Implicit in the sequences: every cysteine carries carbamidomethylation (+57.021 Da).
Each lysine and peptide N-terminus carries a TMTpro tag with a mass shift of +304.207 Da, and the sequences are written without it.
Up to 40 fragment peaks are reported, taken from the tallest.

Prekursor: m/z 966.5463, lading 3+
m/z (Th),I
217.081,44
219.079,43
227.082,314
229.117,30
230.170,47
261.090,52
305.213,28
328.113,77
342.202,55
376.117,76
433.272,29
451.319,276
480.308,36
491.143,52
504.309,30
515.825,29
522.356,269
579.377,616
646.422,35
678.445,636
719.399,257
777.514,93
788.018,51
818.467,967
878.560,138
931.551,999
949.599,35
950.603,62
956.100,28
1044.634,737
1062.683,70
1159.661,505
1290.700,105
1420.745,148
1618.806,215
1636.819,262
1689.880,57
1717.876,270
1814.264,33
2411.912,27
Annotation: 451.319 y1 +K, 522.356 y2 +A, 579.377 y3 +G, 678.445 y4 +V, 777.514 y5 +V, 878.560 y6 +T, 949.599 y7 +A, 1062.683 y8 +L, 433.272 b1 +Q, 504.309 b2 +A, 719.399 b5 +SGA, 818.467 b6 +V, 931.551 b7 +L, 1044.634 b8 +L, 1159.661 b9 +D, 217.081 int. DT, 229.117 int. LD, 342.202 int. LLD, 305.213 tag ion
Shortlist:
  QASGAVLLDM(ox)DDTVVLATVVGAK - 99%
Formula: C114[13C]14H219N27[15N]4O41S; Precursor neutral mass: 2896.617 Da

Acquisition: Peptides were generated by digestion with trypsin. Data acquired on Orbitrap Exploris 480. Multiply charged fragments may be listed at their singly charged m/z, since the data were charge-deconvoluted.